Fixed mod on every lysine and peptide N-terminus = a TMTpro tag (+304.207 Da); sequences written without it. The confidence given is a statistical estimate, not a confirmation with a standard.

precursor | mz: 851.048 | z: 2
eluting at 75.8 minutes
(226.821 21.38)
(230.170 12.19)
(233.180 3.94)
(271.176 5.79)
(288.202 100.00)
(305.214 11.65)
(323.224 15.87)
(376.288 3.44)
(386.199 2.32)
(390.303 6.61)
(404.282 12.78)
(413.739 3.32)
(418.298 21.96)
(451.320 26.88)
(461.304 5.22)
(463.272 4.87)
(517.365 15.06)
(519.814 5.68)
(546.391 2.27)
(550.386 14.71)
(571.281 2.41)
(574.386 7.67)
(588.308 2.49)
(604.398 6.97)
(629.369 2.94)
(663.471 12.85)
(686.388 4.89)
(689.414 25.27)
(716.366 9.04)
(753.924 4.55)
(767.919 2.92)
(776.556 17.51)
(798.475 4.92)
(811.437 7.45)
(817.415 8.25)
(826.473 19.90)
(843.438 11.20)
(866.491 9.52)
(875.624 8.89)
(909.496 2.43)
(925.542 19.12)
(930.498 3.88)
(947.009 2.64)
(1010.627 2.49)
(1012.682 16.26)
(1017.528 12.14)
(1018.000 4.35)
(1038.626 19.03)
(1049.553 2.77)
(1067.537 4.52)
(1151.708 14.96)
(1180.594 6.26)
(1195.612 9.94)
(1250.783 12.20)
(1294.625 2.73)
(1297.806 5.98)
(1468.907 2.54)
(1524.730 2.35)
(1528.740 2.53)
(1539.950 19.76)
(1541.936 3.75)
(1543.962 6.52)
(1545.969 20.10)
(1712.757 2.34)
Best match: VGLDHVLLVK (prob. 0.99)
Modified residues: only the fixed ones; Monoisotopic mass: 1700.0846 Da; Matched intensity: 42%
Ions assigned:
tag ion: 305.214
a1: 376.288
b1: 404.282
b5^2+: 413.739
y1: 451.320
b2: 461.304
b6^2+: 463.272
b7^2+: 519.814
a3: 546.391
y2: 550.386
b3: 574.386
y3: 663.471
b4: 689.414
y4: 776.556
a5: 798.475
b5: 826.473
y5: 875.624
b6: 925.542
a7: 1010.627
y6: 1012.682
b7: 1038.626
b8: 1151.708
b9: 1250.783
y9: 1297.806

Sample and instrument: Peptides were generated by digestion with trypsin. Instrument: Orbitrap Fusion Lumos.